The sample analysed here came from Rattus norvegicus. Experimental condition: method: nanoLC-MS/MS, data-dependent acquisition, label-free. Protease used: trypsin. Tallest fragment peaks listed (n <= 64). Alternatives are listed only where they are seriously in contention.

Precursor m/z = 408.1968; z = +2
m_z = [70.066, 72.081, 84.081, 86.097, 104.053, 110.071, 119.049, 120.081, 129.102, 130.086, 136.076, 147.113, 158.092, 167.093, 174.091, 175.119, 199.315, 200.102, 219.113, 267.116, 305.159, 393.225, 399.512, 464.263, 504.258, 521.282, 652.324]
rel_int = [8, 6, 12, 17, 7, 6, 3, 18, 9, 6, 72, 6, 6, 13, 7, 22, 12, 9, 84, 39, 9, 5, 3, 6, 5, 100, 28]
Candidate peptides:
* YMGAAFR (0.99)
Calculated mass: 814.3796 Da
Bond coverage: 5 of 6
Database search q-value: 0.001
From protein: Alpha-1-acid glycoprotein (Orm1, P02764)
Position in protein: 46-52
Organism: Rattus norvegicus
Observed mass: 814.379 Da
Peptide ends: one end was not made by the enzyme
Order taken from the database: A5-F6
Fragment annotation:
- 104.05: immonium M
- 120.08: immonium F
- 136.08: immonium Y
- 158.09: y_1-NH3+
- 175.12: y_1+
- 200.10: GAA internal
- 219.11: AF internal
- 267.12: a_2+
- 305.16: y_2-NH3+
- 393.23: y_3+
- 464.26: y_4+
- 504.26: y_5-NH3+
- 521.28: y_5+
- 652.32: y_6+